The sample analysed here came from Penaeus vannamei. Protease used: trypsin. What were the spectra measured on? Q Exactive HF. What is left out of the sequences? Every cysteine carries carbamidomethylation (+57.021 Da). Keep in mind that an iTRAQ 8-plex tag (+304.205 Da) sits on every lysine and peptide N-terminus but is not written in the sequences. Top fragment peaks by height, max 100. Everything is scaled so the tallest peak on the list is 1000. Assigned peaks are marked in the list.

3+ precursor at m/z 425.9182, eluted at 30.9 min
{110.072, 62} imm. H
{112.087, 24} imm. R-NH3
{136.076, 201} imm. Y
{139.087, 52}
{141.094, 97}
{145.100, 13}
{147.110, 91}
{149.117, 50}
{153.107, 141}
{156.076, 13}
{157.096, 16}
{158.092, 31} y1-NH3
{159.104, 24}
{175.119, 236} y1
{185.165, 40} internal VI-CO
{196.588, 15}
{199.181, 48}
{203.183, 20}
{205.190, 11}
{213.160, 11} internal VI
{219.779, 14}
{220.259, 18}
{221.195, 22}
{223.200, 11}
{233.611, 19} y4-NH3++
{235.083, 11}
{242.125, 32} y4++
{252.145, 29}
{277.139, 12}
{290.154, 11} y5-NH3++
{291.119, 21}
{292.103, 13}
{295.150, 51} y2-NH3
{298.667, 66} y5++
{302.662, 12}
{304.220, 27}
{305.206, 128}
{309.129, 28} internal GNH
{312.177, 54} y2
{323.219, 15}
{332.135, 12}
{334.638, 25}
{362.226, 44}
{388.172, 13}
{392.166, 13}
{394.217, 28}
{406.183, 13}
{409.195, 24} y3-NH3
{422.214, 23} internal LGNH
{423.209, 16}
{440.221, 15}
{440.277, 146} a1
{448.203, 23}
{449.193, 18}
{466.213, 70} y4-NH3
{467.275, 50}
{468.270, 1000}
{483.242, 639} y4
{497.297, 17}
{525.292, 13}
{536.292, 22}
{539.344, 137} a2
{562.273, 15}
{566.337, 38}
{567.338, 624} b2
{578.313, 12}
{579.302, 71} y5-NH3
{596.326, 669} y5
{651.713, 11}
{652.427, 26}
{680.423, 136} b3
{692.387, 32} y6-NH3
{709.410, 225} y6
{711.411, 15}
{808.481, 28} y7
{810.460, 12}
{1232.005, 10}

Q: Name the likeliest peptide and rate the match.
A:
1. YVILGNHR, probability 98%